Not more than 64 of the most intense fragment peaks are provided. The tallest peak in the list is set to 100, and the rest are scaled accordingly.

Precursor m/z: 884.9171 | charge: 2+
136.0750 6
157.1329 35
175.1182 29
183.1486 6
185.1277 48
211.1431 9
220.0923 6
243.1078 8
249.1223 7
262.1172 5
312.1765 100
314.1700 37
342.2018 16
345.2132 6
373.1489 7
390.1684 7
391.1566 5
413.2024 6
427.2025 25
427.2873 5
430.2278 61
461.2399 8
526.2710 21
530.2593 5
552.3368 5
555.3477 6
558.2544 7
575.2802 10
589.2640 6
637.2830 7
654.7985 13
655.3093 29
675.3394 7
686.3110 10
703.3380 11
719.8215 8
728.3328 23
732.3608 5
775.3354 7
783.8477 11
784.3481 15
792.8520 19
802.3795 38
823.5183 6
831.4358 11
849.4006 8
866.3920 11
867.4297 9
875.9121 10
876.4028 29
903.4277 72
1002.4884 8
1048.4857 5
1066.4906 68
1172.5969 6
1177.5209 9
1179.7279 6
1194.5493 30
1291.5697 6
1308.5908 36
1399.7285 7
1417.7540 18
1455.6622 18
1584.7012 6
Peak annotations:
y1	175.12
y2	312.18
y3	427.20
y4	526.27
y5	655.31
y6	802.38
y7	903.43
y8	1066.49
y9	1194.55
y10	1308.59
y10²⁺	654.80
y11	1455.66
y11²⁺	728.33
y12	1584.70
y12²⁺	792.85
y13²⁺	849.40
b2	185.13
b3	314.17
b4	461.24
b5	575.28
b6	703.34
y8-H2O	1048.49
y9-NH3	1177.52
y9-NH3²⁺	589.26
y10-NH3	1291.57
y11-NH3²⁺	719.82
y12-H2O²⁺	783.85
y12-NH3²⁺	784.35
b5-NH3	558.25
b6-NH3	686.31
a2	157.13
a6	675.34
precursor-H2O²⁺	875.91
precursor-NH3²⁺	876.40
internal NQ	243.11
internal TF	249.12
internal FN	262.12
internal EFN-H2O	373.15
internal EFN	391.16
immonium Y	136.08
Rank 1: ALEFNQYTFEVDHR (0.99)
Calculated mass: 1767.8216 Da; Precursor error: -1.1 ppm; Explained intensity: 78%; Cleavages seen: 13 of 13; Order not shown by the fragments: none

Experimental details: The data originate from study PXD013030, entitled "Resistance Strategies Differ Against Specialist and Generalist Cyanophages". Sample conditions: organism: Synechococcus; treatment: cyanophage infection. For digestion, trypsin was used. Instrument used: Q Exactive. Fragmentation used: HCD.